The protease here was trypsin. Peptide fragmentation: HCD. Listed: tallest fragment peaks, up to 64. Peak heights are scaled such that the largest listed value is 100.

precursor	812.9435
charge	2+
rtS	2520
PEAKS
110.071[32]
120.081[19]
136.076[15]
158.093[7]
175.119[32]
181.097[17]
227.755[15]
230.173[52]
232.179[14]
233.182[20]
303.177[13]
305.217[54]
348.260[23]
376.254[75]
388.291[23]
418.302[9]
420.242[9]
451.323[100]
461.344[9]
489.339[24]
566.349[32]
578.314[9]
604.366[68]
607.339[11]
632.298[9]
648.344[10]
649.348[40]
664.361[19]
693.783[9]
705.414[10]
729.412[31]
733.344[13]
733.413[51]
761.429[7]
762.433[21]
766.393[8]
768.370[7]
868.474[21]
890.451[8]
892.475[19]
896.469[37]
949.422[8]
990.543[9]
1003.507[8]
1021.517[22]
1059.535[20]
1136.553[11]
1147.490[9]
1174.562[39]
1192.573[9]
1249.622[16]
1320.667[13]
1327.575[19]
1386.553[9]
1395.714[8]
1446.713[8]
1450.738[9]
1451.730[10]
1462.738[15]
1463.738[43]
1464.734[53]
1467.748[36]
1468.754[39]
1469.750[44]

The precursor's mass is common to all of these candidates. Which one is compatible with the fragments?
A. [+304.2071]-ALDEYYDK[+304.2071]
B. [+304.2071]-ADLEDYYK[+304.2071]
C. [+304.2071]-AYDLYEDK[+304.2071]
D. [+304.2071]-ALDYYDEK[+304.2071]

A.

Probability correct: 99%
Fragment ions:
m/z 136.076: Y immonium
m/z 305.217: intact tag
m/z 348.260: a1
m/z 376.254: b1
m/z 451.323: y1
m/z 461.344: a2
m/z 489.339: b2
m/z 566.349: y2
m/z 604.366: b3
m/z 705.414: a4
m/z 729.412: y3
m/z 733.413: b4
m/z 868.474: a5
m/z 892.475: y4
m/z 896.469: b5
m/z 1003.507: y5-H2O
m/z 1021.517: y5
m/z 1059.535: b6
m/z 1136.553: y6
m/z 1174.562: b7
m/z 1249.622: y7